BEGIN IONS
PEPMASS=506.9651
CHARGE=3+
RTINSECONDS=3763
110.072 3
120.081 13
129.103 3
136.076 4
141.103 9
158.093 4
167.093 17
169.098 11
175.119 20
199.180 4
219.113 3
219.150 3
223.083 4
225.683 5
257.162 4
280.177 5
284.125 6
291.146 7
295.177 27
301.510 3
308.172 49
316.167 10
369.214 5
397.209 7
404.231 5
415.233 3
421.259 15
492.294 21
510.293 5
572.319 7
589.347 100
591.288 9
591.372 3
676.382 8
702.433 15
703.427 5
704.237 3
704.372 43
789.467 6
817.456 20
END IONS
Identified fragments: immonium H = 110.072 | immonium F = 120.081 | int PA-CO = 141.103 | y1-NH3 = 158.093 | int PA = 169.098 | y1 = 175.119 | int AF = 219.113 | y2-NH3 = 257.162 | a2 = 280.177 | int PAD = 284.125 | y5^2 = 295.177 | b2 = 308.172 | int PAF = 316.167 | int PADL = 397.209 | y3-NH3 = 404.231 | int PAFV = 415.233 | y3 = 421.259 | y4 = 492.294 | int PADLI = 510.293 | y5-NH3 = 572.319 | y5 = 589.347 | b5 = 591.288 | a6 = 676.382 | y6 = 702.433 | b6 = 704.372 | a7 = 789.467 | b7 = 817.456
First choice: (+57.02)-LHPADLILPAFVR
How sure: possible, 50%
Other possibilities: LH(+57.02)PADLILPAFVR, unlikely, 25%

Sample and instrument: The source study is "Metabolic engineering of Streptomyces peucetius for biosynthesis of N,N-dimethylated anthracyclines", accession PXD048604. Sample source (organism): Streptomyces peucetius subsp. caesius. The industrial Streptomyces peucetius strain G001 was engineered with aclarubicin and rhodomycin pathway genes and a dnrS deletion to produce N,N-dimethylated anthracyclines. Label-free quantitative proteomics of the engineered strain MAG304, grown in E1 medium and harvested after 2, 3 or 4 days, was used to check whether the P450 DoxA is abundant enough. Digest: trypsin. Acquisition details: instrument Q Exactive HF, fragmentation HCD.